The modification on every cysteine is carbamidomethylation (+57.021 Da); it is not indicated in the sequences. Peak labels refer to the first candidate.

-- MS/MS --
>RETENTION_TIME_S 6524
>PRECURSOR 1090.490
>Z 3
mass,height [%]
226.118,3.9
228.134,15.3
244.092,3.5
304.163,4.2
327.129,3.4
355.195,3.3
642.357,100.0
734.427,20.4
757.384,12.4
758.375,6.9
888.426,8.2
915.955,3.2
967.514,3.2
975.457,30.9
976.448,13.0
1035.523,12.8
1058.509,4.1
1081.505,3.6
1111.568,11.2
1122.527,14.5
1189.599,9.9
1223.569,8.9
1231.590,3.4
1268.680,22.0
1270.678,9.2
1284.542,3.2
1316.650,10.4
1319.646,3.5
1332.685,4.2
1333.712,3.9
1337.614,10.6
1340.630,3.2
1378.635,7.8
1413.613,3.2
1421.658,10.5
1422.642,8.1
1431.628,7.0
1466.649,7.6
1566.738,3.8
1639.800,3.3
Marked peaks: 304.163 [y2 +ER], 642.357 [y5 +PQL], 757.384 [y6 +D], 888.426 [y7 +M], 975.457 [y8 +S], 1122.527 [y9 +F], 1223.569 [y10 +T], 1337.614 [y11 +N], 1466.649 [y12 +E], 228.134 [b3 +AGV], 1431.628 [b13], 226.118 [int PQ], 244.092 [int DQ], 355.195 [int PEK]
Interpretation: AGVYPEKDQAENEDGAQENTFSMDPQLER at M+1
Chance of being right: 0.90
Modifications: none
Molecular formula: C136H206N38O54S
Calculated monoisotopic mass: 3267.4262 Da
Protein match: Dynamin-2 (DNM2, P50570)
Residues: 623-651
Taxon: Homo sapiens

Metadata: Sample source (organism): Homo sapiens. Sample conditions: material: colon mucosa biopsy (sigmoid); clinical group: ulcerative colitis (non-inflamed tissue); method: nanoLC C18, Q Exactive Plus, positive DDA, label-free. Protein cleavage by trypsin. How were the ions fragmented? By HCD.